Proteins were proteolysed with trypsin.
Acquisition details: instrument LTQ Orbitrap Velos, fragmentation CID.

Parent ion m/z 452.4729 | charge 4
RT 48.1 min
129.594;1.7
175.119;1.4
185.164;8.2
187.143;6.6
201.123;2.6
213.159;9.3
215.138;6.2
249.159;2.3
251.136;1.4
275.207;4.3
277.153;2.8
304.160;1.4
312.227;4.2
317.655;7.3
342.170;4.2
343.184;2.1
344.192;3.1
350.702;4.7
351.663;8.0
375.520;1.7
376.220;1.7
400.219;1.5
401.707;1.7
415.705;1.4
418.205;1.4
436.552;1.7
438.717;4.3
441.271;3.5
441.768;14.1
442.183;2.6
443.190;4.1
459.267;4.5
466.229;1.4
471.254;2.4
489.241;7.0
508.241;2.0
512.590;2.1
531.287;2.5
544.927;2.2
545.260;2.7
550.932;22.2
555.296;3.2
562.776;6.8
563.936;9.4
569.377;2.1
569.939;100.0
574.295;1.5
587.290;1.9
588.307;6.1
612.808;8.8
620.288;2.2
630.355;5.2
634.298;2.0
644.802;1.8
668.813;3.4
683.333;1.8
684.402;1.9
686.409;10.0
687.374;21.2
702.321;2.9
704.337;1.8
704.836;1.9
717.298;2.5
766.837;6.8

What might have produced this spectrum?
1. VGDKAPDFTLEDQ[+0.9840]DKK (confidence 0.95)

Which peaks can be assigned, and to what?
275.207 y2
634.298 y5
317.655 y5 2+
438.717 y7 2+
489.241 y8 2+
562.776 y9 2+
375.520 y9 3+
620.288 y10 2+
668.813 y11 2+
704.337 y12 2+
512.590 y13 3+
550.932 y14 3+
569.939 y15 3+
400.219 b4
471.254 b5
683.333 b7
342.170 b7 2+
415.705 b8 2+
466.229 b9 2+
587.290 b11 2+
644.802 b12 2+
766.837 b14 2+
129.594 y2-NH3 2+
251.136 y4-H2O 2+
187.143 TL-CO internal
215.138 TL internal
704.836 y12 2+ isotope